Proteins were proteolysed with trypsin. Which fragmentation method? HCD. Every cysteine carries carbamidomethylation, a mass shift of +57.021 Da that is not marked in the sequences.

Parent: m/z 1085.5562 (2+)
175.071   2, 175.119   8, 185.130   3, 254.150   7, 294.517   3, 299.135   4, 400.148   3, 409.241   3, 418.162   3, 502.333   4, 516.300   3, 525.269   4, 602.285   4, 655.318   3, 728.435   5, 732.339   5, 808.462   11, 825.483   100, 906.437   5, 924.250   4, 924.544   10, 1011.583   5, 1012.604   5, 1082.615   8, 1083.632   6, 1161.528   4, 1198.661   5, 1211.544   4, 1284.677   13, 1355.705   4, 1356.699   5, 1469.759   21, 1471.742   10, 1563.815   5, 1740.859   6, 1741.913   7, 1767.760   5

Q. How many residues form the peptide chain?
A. Peptide length = 22 residues.

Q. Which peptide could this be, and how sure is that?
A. ALSASGDVNASDASVPPELLTR [high, 99%]

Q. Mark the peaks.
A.
- 175.119: y1
- 502.333: y4
- 728.435: y6
- 825.483: y7
- 924.544: y8
- 1011.583: y9
- 1082.615: y10
- 1284.677: y12
- 1355.705: y13
- 1469.759: y14
- 1740.859: y17
- 185.130: b2
- 602.285: b7
- 808.462: y7-NH3
- 254.150: b3-H2O
- 1356.699: y13 13C

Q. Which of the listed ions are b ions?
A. b2 and b7.

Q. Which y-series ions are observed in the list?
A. y1, y4, y6, y7, y8, y9, y10, y12, y13, y14 and y17.

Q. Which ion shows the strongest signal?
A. Peak at m/z 825.483, assigned y7: the last 7 residues (PPELLTR), charge 1+.

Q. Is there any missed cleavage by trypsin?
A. No.